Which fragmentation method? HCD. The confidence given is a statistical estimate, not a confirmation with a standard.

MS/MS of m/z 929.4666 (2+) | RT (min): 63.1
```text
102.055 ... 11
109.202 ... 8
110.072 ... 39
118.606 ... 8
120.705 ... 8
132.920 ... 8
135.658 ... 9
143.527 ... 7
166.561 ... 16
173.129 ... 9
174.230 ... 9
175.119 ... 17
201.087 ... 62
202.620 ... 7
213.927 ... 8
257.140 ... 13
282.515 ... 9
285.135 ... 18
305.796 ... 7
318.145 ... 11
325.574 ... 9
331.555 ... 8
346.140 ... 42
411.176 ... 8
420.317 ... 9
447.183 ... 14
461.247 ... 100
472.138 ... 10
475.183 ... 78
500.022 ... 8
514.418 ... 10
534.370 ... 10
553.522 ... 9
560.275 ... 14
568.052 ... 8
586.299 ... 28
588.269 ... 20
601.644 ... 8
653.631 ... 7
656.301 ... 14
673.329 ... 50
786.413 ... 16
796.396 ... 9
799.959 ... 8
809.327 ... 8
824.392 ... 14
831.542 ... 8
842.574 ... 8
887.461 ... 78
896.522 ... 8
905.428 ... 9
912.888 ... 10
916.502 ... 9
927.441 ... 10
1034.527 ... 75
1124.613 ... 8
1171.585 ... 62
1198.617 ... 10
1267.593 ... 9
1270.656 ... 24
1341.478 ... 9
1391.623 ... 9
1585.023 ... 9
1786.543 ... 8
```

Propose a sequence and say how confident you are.
[-17.0265]-QYAEIVHFTLPDGTQR
Estimated confidence: 0.99

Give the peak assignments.
175.119 y1
461.247 y4
673.329 y6
786.413 y7
887.461 y8
1034.527 y9
1171.585 y10
586.299 y10 2+
1270.656 y11
346.140 b3
475.183 b4
588.269 b5
824.392 b7
656.301 y6-NH3
318.145 a3
560.275 a5
796.396 a7
201.087 internal AE
257.140 internal HF-CO
285.135 internal HF
102.055 imm E
110.072 imm H

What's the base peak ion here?
The peak at m/z 461.247 is the ion y4, which here means the last 4 residues (GTQR), charge 1+.